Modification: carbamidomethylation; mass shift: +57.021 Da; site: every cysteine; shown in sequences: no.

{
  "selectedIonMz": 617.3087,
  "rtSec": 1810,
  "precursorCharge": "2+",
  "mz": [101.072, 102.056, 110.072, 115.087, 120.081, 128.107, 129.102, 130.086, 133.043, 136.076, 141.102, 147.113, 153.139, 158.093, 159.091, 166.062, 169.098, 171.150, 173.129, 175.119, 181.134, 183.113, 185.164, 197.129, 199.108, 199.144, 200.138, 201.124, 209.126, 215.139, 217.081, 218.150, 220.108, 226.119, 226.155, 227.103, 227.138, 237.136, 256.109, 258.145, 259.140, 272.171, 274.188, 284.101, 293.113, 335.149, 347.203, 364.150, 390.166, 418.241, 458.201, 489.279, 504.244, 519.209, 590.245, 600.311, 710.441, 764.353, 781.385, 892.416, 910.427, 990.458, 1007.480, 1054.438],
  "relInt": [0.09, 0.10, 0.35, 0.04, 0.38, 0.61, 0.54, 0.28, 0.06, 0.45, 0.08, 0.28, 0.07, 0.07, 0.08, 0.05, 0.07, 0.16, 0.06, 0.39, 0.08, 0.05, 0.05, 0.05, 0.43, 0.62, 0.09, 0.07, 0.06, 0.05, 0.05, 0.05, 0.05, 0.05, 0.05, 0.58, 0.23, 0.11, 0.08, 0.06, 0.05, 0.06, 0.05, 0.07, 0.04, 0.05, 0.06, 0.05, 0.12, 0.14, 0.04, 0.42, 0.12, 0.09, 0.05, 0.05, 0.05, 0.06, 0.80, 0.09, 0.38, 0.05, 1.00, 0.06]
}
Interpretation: [Acetyl]-LAPEYEAAATR
Confidence: very high
Could also be: none close
Modified residues: acetylation on the N-terminus
Explained intensity: 66%
Cleavages seen: 7 of 10
Organism: Homo sapiens
Measured neutral mass: 1232.603 Da
Residues the ladder does not order: L1-A2, Y5-E6, A9-T10
Peaks accounted for: 102.06 -> immonium E | 128.11 -> a1+ | 136.08 -> immonium Y | 141.10 -> int AP-CO | 158.09 -> y1-NH3+ | 169.10 -> int AP | 175.12 -> y1+ | 199.11 -> int PE-CO | 199.14 -> a2+ | 209.13 -> b2-H2O+ | 227.10 -> int PE | 227.14 -> b2+ | 259.14 -> y2-NH3+ | 293.11 -> int EY | 347.20 -> y3+ | 364.15 -> int YEA | 390.17 -> int PEY | 418.24 -> y4+ | 489.28 -> y5+ | 504.24 -> y9++ | 519.21 -> int PEYE | 590.25 -> int PEYEA | 600.31 -> y6-H2O+ | 764.35 -> y7-NH3+ | 781.39 -> y7+ | 892.42 -> y8-H2O+ | 910.43 -> y8+ | 990.46 -> y9-NH3+ | 1007.48 -> y9+

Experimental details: The sample material stems from Homo sapiens. The sample: material: ejaculated spermatozoa. Digestion was done with trypsin. Fragmentation was done with HCD.